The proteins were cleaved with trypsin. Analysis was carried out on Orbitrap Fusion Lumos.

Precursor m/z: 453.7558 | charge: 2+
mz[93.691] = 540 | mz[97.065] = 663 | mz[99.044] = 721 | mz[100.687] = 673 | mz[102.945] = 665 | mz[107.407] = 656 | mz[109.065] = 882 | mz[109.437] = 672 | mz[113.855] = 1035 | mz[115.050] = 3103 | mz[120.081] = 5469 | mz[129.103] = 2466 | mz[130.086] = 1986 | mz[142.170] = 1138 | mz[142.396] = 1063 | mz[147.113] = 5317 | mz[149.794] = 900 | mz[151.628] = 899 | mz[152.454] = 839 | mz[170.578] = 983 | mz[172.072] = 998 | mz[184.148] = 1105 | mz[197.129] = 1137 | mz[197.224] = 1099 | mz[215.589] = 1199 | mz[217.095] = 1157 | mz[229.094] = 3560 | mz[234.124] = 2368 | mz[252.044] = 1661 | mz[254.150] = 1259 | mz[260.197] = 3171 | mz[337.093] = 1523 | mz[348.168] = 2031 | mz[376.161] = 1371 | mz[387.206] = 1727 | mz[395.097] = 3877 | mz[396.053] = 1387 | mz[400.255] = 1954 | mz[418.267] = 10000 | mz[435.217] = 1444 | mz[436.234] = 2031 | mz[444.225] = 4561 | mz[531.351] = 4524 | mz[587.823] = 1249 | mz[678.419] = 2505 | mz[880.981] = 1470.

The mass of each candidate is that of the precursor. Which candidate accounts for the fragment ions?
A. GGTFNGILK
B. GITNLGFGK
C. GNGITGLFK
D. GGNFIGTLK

Chosen: D (GGNFIGTLK). For the b and y ions, the match counts are 3 for A, 1 for B, 4 for C and 8 for D.

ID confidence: firm, 99%
Peak annotations:
ion	m/z
b2	115.05
F immonium	120.08
y1-H2O	129.10
y1-NH3	130.09
y1	147.11
internal-GN	172.07
b3	229.09
y2	260.20
a4	348.17
b4	376.16
y4-H2O	400.26
y4	418.27
y5	531.35
y6	678.42